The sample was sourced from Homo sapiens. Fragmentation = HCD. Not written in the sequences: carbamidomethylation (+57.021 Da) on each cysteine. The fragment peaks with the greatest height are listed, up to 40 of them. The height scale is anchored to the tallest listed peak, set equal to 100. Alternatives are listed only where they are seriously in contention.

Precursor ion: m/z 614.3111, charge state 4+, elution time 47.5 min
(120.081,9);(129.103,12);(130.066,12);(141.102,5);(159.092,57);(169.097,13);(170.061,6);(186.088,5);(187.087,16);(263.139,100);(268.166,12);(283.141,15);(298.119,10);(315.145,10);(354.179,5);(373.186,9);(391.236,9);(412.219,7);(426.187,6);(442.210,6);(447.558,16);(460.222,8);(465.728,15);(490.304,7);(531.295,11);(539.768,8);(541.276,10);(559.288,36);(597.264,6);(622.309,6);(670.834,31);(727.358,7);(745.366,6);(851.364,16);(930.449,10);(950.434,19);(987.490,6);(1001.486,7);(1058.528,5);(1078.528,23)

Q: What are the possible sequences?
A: PAVSGFWQGALPGQAGTSHDVKPF
Conf.: 0.99

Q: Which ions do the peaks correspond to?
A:
imm F: 120.081
a2: 141.102
imm W: 159.092
b2: 169.097
internal QG: 186.088
y2: 263.139
b3: 268.166
internal PGQ: 283.141
internal WQ: 315.145
internal PGQA: 354.179
y3: 391.236
b5: 412.219
y13^3: 447.558
y4: 490.304
a6: 531.295
b6-18: 541.276
b6: 559.288
y12^2: 622.309
y13^2: 670.834
b7-18: 727.358
b7: 745.366
b9: 930.449
y9: 987.490
b10: 1001.486
y10: 1058.528

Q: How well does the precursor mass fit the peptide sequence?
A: The error is +1.0 ppm relative to the theoretical m/z of 614.3105.